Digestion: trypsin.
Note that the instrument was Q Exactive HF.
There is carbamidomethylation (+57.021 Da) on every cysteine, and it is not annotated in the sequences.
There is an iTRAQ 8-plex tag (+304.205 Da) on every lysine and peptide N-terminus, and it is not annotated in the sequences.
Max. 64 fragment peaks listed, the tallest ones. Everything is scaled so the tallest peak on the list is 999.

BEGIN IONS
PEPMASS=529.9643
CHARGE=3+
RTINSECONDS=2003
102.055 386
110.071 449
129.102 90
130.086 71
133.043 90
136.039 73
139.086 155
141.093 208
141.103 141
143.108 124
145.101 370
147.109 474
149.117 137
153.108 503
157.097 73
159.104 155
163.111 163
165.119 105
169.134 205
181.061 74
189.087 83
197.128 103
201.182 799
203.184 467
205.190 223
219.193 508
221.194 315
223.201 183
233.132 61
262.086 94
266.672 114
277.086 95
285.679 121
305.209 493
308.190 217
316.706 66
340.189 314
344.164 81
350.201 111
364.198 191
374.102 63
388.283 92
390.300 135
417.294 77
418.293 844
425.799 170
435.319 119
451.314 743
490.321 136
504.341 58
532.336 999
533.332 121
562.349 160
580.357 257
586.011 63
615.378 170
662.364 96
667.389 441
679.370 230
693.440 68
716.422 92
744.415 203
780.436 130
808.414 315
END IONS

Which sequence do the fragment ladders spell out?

The precursor ion (m/z 529.9643, charge 3+) has a neutral mass of 1586.871 Da.

From a start of water plus a proton (19.018), the y ions read from the C-terminal end:
y1 451.314: +432.296 = K(+304.21)
y2 580.357: +129.043 = E
y3 667.389: +87.032 = S
The gap from the last y ion to the whole peptide (MH+) is 920.49, which corresponds to residues left unassigned

Beginning at a proton (1.007), read the b ions from the N-terminus:
b1 418.293: +417.286 = L/I with the terminal +304.21
b2 532.336: +114.043 = N
b3 679.370: +147.034 = M(+15.99)
b4 808.414: +129.044 = E

Joining the ladders at b 808.414 and y 667.389: 113.08 = L/I

The matching sequence is LNM[Oxidation]ELSEK, which has a calculated mass of 1586.880 Da. The mass differences alone cannot distinguish L from I.

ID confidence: 99%
Identified fragments: 451.314: y1 | 580.357: y2 | 667.389: y3 | 418.293: b1 | 532.336: b2 | 679.370: b3 | 808.414: b4 | 562.349: y2-H2O | 744.415: b4-CH4SO | 390.300: a1 | 504.341: a2 | 102.055: immonium E | 305.209: tag ion